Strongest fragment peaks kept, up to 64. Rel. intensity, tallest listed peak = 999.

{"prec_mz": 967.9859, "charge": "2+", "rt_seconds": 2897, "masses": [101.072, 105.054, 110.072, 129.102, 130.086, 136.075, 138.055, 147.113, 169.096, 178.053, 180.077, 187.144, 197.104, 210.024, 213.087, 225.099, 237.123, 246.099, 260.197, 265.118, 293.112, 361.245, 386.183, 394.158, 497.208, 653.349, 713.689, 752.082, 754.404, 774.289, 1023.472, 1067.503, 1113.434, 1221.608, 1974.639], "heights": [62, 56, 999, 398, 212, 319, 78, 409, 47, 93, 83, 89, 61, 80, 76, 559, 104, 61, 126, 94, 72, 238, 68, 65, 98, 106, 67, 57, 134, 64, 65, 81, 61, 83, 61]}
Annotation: 147.113 [y1], 260.197 [y2], 361.245 [y3], 653.349 [y5], 754.404 [y6], 225.099 [b2], 497.208 [b5], 129.102 [y1-H2O], 130.086 [y1-NH3], 197.104 [a2], 237.123 [internal TY-CO], 265.118 [internal TY], 293.112 [internal YE], 101.072 [imm(Q)], 110.072 [imm(H)], 136.075 [imm(Y)]
Putative peptide: HSSGQQNLNTITYETLK via the M+1 peak
Chance of being right: 90%
Alternatives: nothing close
Mods: none
Theoretical neutral mass: 1932.9541 Da
Intensity explained: 75%
Cleavages seen: 7 of 16
From protein: DNA-directed RNA polymerase III subunit RPC9 (CRCP, O75575)
Protein positions: 35-51
Protein's organism: Homo sapiens
Precursor neutral mass: 1933.957 Da (M+1 peak)

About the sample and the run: The biological source of the sample is Homo sapiens. Sample conditions: material: colon tissue; method: LC-MS/MS, Q Exactive HF. Proteolysis was carried out with trypsin. MS/MS fragmentation: HCD.